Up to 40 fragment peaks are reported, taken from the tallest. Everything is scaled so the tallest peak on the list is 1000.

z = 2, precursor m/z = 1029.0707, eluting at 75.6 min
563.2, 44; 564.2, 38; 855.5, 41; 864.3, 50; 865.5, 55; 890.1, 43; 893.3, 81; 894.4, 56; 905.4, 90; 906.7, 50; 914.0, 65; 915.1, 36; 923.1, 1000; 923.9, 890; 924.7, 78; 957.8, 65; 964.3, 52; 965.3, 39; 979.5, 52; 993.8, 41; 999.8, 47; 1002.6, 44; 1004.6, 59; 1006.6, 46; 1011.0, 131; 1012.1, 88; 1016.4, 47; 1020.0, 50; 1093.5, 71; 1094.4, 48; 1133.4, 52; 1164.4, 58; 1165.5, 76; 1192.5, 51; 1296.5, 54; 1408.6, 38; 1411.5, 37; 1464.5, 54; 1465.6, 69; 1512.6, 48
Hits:
- VIPGLLGGSADLASSNMTLLK, 0.80
- VLPGLLGGSADLASSNMTLLK, 0.10
The sequence fits with Ile and with Leu.
Peaks accounted for (first sequence): y8 893.3; y8 13C 894.4; y19^2+ 923.1; y9 964.3; y9 13C 965.3; y20^2+ 979.5; prec-H2O^2+ 1020.0; b12 1093.5; b12 13C 1094.4; b13 1164.4; y11 1192.5; y15 1464.5

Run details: Enzyme used for proteolysis: trypsin. The fragmentation method was CID. Fragment m/z values are accurate only to about 0.5.